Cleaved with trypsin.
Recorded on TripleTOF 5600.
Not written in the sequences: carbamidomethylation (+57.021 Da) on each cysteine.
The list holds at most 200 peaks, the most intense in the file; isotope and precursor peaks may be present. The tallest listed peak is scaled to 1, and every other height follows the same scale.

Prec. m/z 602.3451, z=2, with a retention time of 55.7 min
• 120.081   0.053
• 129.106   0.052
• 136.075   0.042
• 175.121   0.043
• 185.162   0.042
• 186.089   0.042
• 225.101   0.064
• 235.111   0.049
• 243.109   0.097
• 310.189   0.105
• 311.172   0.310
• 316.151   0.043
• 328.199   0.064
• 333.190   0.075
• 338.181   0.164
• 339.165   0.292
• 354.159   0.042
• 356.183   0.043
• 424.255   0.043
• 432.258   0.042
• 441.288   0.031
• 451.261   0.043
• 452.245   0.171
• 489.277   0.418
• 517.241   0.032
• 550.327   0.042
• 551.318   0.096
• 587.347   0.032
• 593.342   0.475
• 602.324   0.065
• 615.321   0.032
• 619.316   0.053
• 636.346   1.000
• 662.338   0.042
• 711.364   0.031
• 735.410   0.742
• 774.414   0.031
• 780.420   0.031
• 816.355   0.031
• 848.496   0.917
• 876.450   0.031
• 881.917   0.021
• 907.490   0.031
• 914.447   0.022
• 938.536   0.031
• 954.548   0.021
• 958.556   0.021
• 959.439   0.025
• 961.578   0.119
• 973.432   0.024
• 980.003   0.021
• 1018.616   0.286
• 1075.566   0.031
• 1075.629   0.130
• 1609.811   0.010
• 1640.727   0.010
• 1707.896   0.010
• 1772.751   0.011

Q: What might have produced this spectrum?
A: QGGILVFGVGTR
ID confidence: 99%

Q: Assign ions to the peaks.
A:
175.12: y1
333.19: y3
432.26: y4
489.28: y5
636.35: y6
735.41: y7
848.50: y8
961.58: y9
1018.62: y10
1075.63: y11
186.09: b2
243.11: b3
619.32: y6-NH3
225.10: b3-H2O
338.18: b4-H2O
339.17: b4-NH3
451.26: b5-H2O
452.25: b5-NH3
550.33: b6-H2O
551.32: b6-NH3
593.34: parent-H2O++
120.08: imm(F)